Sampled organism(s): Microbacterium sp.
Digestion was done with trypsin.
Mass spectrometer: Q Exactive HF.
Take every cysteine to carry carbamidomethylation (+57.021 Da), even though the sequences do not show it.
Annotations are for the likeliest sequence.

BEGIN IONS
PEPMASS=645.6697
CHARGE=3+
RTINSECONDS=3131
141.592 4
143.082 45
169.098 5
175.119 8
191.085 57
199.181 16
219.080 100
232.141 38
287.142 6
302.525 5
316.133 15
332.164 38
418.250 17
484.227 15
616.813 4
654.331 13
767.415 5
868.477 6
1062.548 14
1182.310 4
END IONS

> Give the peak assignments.
175.119 (y1 +R); 232.141 (y2 +G); 484.227 (y4 +HD); 654.331 (y6 +AV); 767.415 (y7 +I); 1062.548 (y10 +GHT); 219.080 (b2 +SM); 332.164 (b3 +I); 191.085 (a2); 169.098 (PA internal); 316.133 (PAM[+15.9949] internal)

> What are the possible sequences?
SMIIPAM[+15.9949]LGHTIAVHDGR [near certain, 99%]

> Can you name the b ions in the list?
b2 and b3.

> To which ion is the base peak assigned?
m/z 219.080 is assigned as b2, that is, the first 2 residues (SM), charge 1+.

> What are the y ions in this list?
y1, y2, y4, y6, y7 and y10.

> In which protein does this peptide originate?
Small ribosomal subunit protein uS19 (rpsS, A0A147EWT3, Microbacterium testaceum), residues 38 to 55; number of other genes with the same peptide: 1.